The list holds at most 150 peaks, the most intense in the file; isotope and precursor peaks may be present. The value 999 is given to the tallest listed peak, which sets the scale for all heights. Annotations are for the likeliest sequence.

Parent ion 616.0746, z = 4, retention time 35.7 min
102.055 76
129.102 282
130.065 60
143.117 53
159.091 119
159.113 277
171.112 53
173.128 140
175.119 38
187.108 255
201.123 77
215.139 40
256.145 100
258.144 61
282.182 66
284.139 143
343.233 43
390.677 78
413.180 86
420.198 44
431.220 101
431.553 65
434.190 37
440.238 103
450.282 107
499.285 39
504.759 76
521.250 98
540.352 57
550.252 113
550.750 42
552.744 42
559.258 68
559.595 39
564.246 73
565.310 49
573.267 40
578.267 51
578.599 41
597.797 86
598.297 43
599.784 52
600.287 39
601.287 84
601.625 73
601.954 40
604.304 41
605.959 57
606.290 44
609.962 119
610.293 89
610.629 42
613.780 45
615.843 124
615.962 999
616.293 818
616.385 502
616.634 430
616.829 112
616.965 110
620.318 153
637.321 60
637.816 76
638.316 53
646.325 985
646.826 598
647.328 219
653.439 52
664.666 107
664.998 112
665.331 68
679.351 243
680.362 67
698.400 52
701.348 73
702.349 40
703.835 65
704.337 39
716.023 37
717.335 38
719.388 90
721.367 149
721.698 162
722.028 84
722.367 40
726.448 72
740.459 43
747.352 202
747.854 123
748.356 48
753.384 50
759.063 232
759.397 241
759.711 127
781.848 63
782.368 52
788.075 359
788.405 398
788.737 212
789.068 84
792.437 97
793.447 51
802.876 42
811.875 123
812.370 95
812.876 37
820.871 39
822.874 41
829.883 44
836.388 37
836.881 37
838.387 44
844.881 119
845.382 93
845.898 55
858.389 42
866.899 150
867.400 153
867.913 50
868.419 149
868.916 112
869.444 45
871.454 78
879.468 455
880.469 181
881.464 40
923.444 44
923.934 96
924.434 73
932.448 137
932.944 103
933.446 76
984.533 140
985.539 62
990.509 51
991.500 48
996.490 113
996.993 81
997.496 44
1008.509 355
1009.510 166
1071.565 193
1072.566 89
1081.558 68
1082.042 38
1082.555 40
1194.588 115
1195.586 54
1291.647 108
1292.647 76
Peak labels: 102.06 is immonium E, 129.10 is y1-H2O, 143.12 is int LG-CO, 159.09 is immonium W, 159.11 is a2, 171.11 is int LG, 173.13 is int SL-CO, 187.11 is b2, 201.12 is int SL, 256.15 is int PW-CO, 258.14 is int SLG, 282.18 is b3-H2O, 284.14 is int PW, 413.18 is int PWE, 431.22 is y10^3, 431.55 is y10^3 isotope, 440.24 is y7^2, 450.28 is y3, 499.29 is int KQLE, 504.76 is y8^2, 565.31 is y4, 597.80 is y9^2, 598.30 is y9^2 isotope, 637.32 is y10-H2O^2, 637.82 is y10-NH3^2, 638.32 is y10-NH3^2 isotope, 646.33 is y10^2, 646.83 is y10^2 isotope, 647.33 is y10^2 2nd isotope, 664.67 is y16^3, 665.00 is y16^3 isotope, 665.33 is y16^3 2nd isotope, 679.35 is y5, 703.84 is y11^2, 704.34 is y11^2 isotope, 721.37 is y18^3, 721.70 is y18^3 isotope, 722.03 is y18^3 2nd isotope, 722.37 is y18^3 3rd isotope, 726.45 is b7, 747.35 is y12^2, 747.85 is y12^2 isotope, 748.36 is y12^2 2nd isotope, 759.06 is y19^3, 759.40 is y19^3 isotope, 788.08 is y20^3, 788.41 is y20^3 isotope, 788.74 is y20^3 2nd isotope, 789.07 is y20^3 3rd isotope, 792.44 is y6, 793.45 is y6 isotope, 802.88 is y13-H2O^2, 811.88 is y13^2, 812.37 is y13^2 isotope, 812.88 is y13^2 2nd isotope, 868.42 is y14^2, 868.92 is y14^2 isotope, 879.47 is y7, 880.47 is y7 isotope, 923.44 is y15-H2O^2, 923.93 is y15-NH3^2, 924.43 is y15-NH3^2 isotope, 932.45 is y15^2, 932.94 is y15^2 isotope, 933.45 is y15^2 2nd isotope, 990.51 is y8-H2O, 996.49 is y16^2, 996.99 is y16^2 isotope, 997.50 is y16^2 2nd isotope, 1008.51 is y8, 1009.51 is y8 isotope, 1081.56 is y18^2, 1194.59 is y9, 1195.59 is y9 isotope, 1291.65 is y10, 1292.65 is y10 isotope
Leading candidate: VSLGIKQLESDPWESINDRFK
Confidence in the match: near certain, 99%
Molecular formula: C110H173N29O35 | Monoisotopic mass: 2460.2649 Da | Mass error: +1.8 ppm | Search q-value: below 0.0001 | Species: Akkermansia muciniphila | Order taken from the database: G4-I5, R19-K21

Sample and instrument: The sample derives from Akkermansia muciniphila ATCC BAA-835. Conditions of this sample: strain: MucT (ATCC BAA-835); material: cells; medium: basal medium; treatment: vehicle control; time: 21 h. Peptides were generated by digestion with trypsin. Acquired on Orbitrap Exploris 480 with HCD.